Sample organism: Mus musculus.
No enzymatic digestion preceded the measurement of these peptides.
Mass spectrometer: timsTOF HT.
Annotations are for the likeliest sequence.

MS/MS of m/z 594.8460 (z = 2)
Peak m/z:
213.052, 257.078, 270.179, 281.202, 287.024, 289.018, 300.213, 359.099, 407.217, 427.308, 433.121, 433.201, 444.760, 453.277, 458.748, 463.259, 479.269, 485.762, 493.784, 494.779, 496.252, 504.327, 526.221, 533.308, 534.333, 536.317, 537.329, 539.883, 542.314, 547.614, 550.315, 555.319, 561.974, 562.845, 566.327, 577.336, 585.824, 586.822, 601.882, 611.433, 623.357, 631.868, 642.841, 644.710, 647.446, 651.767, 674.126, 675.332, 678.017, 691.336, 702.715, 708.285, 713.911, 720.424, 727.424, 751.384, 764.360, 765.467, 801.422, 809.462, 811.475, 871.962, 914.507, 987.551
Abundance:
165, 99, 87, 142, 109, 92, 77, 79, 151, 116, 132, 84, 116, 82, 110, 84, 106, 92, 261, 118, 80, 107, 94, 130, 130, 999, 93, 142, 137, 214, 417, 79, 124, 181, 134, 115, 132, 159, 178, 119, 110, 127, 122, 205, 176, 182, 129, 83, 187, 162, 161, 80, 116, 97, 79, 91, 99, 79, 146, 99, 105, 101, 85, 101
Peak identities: y11++ (566.327) | b4 (427.308) | b6 +IA (611.433) | b10++ (493.784) | b11++ +L (550.315) | b3-H2O (281.202) | b8-NH3 (765.467) | precursor-CH4SO++ (562.845)
Candidate: GKLKIAGNM[Oxidation]GLA
Match confidence: good, 90%
Elemental formula: C51H93N15O15S
Theoretical neutral mass: 1187.6696 Da
Precursor error: +6.6 ppm
Backbone bonds with an ion: 5 of 11
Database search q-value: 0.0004
Protein: Sterol carrier protein 2 (Scp2, P32020)
Protein's organism: Mus musculus